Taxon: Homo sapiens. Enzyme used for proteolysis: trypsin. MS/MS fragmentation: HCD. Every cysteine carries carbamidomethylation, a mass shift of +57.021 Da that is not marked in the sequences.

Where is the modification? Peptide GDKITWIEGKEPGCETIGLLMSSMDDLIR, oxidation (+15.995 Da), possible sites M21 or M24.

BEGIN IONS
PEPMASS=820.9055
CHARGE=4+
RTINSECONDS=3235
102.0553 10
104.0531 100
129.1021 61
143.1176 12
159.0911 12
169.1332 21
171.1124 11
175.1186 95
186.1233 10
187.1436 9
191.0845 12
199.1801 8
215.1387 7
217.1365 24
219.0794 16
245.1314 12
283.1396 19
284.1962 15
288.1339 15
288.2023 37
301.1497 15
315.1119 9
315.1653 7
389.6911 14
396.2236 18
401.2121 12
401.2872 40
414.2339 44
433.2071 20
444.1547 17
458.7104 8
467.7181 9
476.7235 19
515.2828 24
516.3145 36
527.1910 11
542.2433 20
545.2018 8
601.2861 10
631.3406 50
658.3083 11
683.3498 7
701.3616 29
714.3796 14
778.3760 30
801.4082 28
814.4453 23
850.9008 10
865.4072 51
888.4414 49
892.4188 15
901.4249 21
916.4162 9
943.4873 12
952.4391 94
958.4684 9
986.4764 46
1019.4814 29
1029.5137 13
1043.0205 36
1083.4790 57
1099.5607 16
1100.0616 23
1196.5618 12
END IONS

The peptide is GDKITWIEGKEPGCETIGLLMSSM[+15.9949]DDLIR; the site is M24. The signal assigned to y6 at 778.3760, y7 at 865.4072 and y8 at 952.4391 is compatible with M24 and not with M21.

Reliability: secure
What each peak is: 104.0531 immonium M, 175.1186 y1, 952.4391 y8, 1083.4790 y9, 865.4072 y7, 631.3406 y5, 888.4414 y8-CH4SO, 986.4764 b18(2+), 414.2339 b4, 401.2872 y3, 288.2023 y2, 516.3145 y4, 1043.0205 b19(2+), 778.3760 y6, 1019.4814 y9-CH4SO, 701.3616 b6, 801.4082 y7-CH4SO, 515.2828 b5, 217.1365 internal-LM-CO, 814.4453 b7, 1100.0616 b20(2+)+i, 901.4249 b16(2+), 542.2433 y9(2+), 433.2071 y7(2+), 283.1396 b3-H2O, 476.7235 y8(2+), 396.2236 b4-H2O, 444.1547 internal-EPGC, 219.0794 internal-MS, 1099.5607 b20(2+), 284.1962 internal-IGL, 288.1339 internal-TW, 892.4188 b16-H2O(2+), 301.1497 b3, 389.6911 y6(2+), 714.3796 y6-CH4SO, 943.4873 b8, 159.0911 immonium W, 143.1176 internal-IG-CO, 1196.5618 y10, 245.1314 internal-LM, 191.0845 internal-MS-CO, 171.1124 internal-IG, 850.9008 b15(2+), 186.1233 internal-GK, 102.0553 immonium E, 601.2861 b16(3+), 315.1119 internal-PGC, 467.7181 y8-H2O(2+), 187.1436 internal-IT-CO, 545.2018 internal-PGCET, 315.1653 internal-EGK, 683.3498 b6-H2O, 215.1387 internal-IT